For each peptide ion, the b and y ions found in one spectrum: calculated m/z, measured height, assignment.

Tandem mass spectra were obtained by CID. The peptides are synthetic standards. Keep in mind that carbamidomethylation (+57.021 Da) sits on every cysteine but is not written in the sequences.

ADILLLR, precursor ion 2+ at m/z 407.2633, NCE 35
  pic 175.119 / 12 y1
  pic 187.071 / 18 b2
  pic 288.203 / 38 y2
  pic 300.155 / 52 b3
  pic 314.231 / 37 y5^2
  pic 371.745 / 1 y6^2
  pic 401.287 / 92 y3
  pic 413.239 / 11 b4
  pic 514.371 / 100 y4
  pic 526.324 / 25 b5
  pic 627.455 / 57 y5
  pic 639.408 / 11 b6
  pic 742.482 / 2 y6

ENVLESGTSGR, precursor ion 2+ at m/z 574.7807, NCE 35
  pic 175.119 / 1 y1
  pic 232.140 / 3 y2
  pic 239.124 / 1 y5^2
  pic 244.093 / 8 b2
  pic 319.172 / 14 y3
  pic 343.161 / 19 b3
  pic 347.162 / 1 y7^2
  pic 403.704 / 5 y8^2
  pic 420.220 / 14 y4
  pic 453.238 / 6 y9^2
  pic 456.245 / 13 b4
  pic 477.242 / 45 y5
  pic 510.259 / 3 y10^2
  pic 564.274 / 100 y6
  pic 585.288 / 11 b5
  pic 672.320 / 10 b6
  pic 693.316 / 86 y7
  pic 729.341 / 2 b7
  pic 806.400 / 53 y8
  pic 830.389 / 3 b8
  pic 905.469 / 12 y9
  pic 917.421 / 2 b9
  pic 974.443 / 1 b10
  pic 1019.512 / 1 y10

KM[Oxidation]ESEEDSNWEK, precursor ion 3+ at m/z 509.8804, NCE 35
  pic 147.113 / 7 y1
  pic 203.094 / 1 b3^2
  pic 246.610 / 2 b4^2
  pic 276.138 / 15 b2
  pic 276.155 / 15 y2
  pic 288.642 / 4 y4^2
  pic 311.131 / 21 b5^2
  pic 332.158 / 14 y5^2
  pic 375.652 / 52 b6^2
  pic 389.672 / 33 y6^2
  pic 405.180 / 13 b3
  pic 433.166 / 45 b7^2
  pic 454.193 / 37 y7^2
  pic 462.235 / 20 y3
  pic 476.682 / 45 b8^2
  pic 492.212 / 49 b4
  pic 518.715 / 1 y8^2
  pic 533.703 / 11 b9^2
  pic 562.231 / 2 y9^2
  pic 576.278 / 29 y4
  pic 621.255 / 68 b5
  pic 626.743 / 24 b10^2
  pic 626.752 / 24 y10^2
  pic 663.310 / 48 y5
  pic 691.264 / 100 b11^2
  pic 700.270 / 4 y11^2
  pic 750.297 / 27 b6
  pic 778.337 / 68 y6
  pic 865.324 / 7 b7
  pic 907.379 / 12 y7
  pic 952.356 / 1 b8
  pic 1036.422 / 1 y8
  pic 1066.399 / 1 b9
  pic 1252.479 / 1 b10
  pic 1252.496 / 1 y10

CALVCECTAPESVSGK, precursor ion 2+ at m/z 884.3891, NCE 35
  pic 291.166 / 9 y3
  pic 345.159 / 30 b3
  pic 390.235 / 3 y4
  pic 438.227 / 1 y9^2
  pic 444.228 / 12 b4
  pic 477.267 / 8 y5
  pic 518.242 / 1 y10^2
  pic 604.258 / 6 b5
  pic 606.309 / 2 y6
  pic 662.779 / 4 y12^2
  pic 703.362 / 100 y7
  pic 712.313 / 3 y13^2
  pic 733.301 / 7 b6
  pic 768.855 / 9 y14^2
  pic 774.399 / 27 y8
  pic 804.374 / 1 y15^2
  pic 875.447 / 24 y9
  pic 893.331 / 2 b7
  pic 994.379 / 8 b8
  pic 1035.478 / 23 y10
  pic 1065.416 / 41 b9
  pic 1162.469 / 1 b10
  pic 1164.520 / 21 y11
  pic 1291.512 / 5 b11
  pic 1324.551 / 69 y12
  pic 1378.544 / 2 b12
  pic 1423.619 / 22 y13
  pic 1477.612 / 10 b13
  pic 1536.703 / 4 y14
  pic 1564.644 / 3 b14
  pic 1607.740 / 1 y15
  pic 1621.666 / 1 b15

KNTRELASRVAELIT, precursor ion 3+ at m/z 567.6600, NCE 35
  pic 233.150 / 1 y2
  pic 243.145 / 1 b2
  pic 315.172 / 1 b5^2
  pic 346.234 / 1 y3
  pic 371.714 / 1 b6^2
  pic 407.233 / 1 b7^2
  pic 450.749 / 1 b8^2
  pic 475.276 / 1 y4
  pic 480.280 / 1 y9^2
  pic 500.294 / 1 b4
  pic 536.822 / 1 y10^2
  pic 578.333 / 1 b10^2
  pic 613.852 / 2 b11^2
  pic 629.337 / 1 b5
  pic 645.382 / 1 y6
  pic 678.373 / 4 b12^2
  pic 729.917 / 1 y13^2
  pic 734.915 / 47 b13^2
  pic 742.421 / 1 b6
  pic 786.939 / 6 y14^2
  pic 791.457 / 100 b14^2
  pic 801.483 / 1 y7
  pic 813.458 / 1 b7
  pic 888.515 / 1 y8
  pic 900.490 / 1 b8
  pic 959.552 / 1 y9
  pic 1072.636 / 1 y10

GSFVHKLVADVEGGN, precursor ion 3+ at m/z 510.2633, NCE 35
  pic 190.082 / 3 y2
  pic 247.104 / 7 y3
  pic 292.129 / 1 b3
  pic 376.146 / 3 y4
  pic 385.221 / 2 b7^2
  pic 391.198 / 1 b4
  pic 434.756 / 5 b8^2
  pic 470.274 / 5 b9^2
  pic 475.215 / 2 y5
  pic 527.788 / 5 b10^2
  pic 528.257 / 3 b5
  pic 569.796 / 3 y11^2
  pic 577.322 / 18 b11^2
  pic 590.242 / 1 y6
  pic 619.330 / 1 y12^2
  pic 641.843 / 62 b12^2
  pic 656.352 / 2 b6
  pic 661.279 / 6 y7
  pic 670.354 / 22 b13^2
  pic 692.865 / 3 y13^2
  pic 698.865 / 100 b14^2
  pic 736.381 / 1 y14^2
  pic 760.347 / 1 y8
  pic 769.436 / 1 b7
  pic 868.504 / 1 b8
  pic 873.431 / 1 y9
  pic 939.541 / 1 b9
  pic 1054.568 / 1 b10
  pic 1138.585 / 1 y11

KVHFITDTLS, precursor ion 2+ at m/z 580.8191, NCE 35
  pic 219.134 / 2 y2
  pic 228.171 / 1 b2
  pic 313.195 / 1 b5^2
  pic 320.182 / 1 y3
  pic 363.719 / 1 b6^2
  pic 365.230 / 4 b3
  pic 421.232 / 1 b7^2
  pic 435.209 / 1 y4
  pic 467.237 / 1 y8^2
  pic 471.756 / 16 b8^2
  pic 512.298 / 4 b4
  pic 528.298 / 100 b9^2
  pic 536.256 / 5 y5
  pic 625.382 / 11 b5
  pic 649.340 / 2 y6
  pic 726.430 / 3 b6
  pic 796.409 / 3 y7
  pic 841.457 / 5 b7
  pic 933.468 / 2 y8
  pic 942.504 / 9 b8
  pic 1032.536 / 1 y9
  pic 1055.588 / 2 b9